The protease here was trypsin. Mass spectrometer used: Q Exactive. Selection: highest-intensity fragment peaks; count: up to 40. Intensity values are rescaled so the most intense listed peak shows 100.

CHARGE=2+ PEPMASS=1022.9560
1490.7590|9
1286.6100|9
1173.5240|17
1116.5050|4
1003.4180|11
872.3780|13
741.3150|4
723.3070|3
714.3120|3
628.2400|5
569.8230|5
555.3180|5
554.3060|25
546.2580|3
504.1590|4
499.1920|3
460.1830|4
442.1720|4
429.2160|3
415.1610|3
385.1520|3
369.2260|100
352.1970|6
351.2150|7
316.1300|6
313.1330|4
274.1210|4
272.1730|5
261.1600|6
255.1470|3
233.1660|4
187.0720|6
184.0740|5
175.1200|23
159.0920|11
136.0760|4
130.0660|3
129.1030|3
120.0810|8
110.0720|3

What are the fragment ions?
175.1200 -> y1, 272.1730 -> y2, 369.2260 -> y3, 872.3780 -> y7, 1003.4180 -> y8, 1116.5050 -> y9, 1173.5240 -> y10, 1286.6100 -> y11, 187.0720 -> b2, 255.1470 -> y2-NH3, 351.2150 -> y3-H2O, 352.1970 -> y3-NH3, 499.1920 -> b5-H2O, 628.2400 -> b6-H2O, 274.1210 -> internal-SW, 316.1300 -> internal-WE, 429.2160 -> internal-WEI, 460.1830 -> internal-EGSW, 504.1590 -> internal-PC(cam)MD, 159.0920 -> imm(W)

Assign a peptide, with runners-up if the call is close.
- GEGSWEILGIMPC(cam)MDPPR [0.90]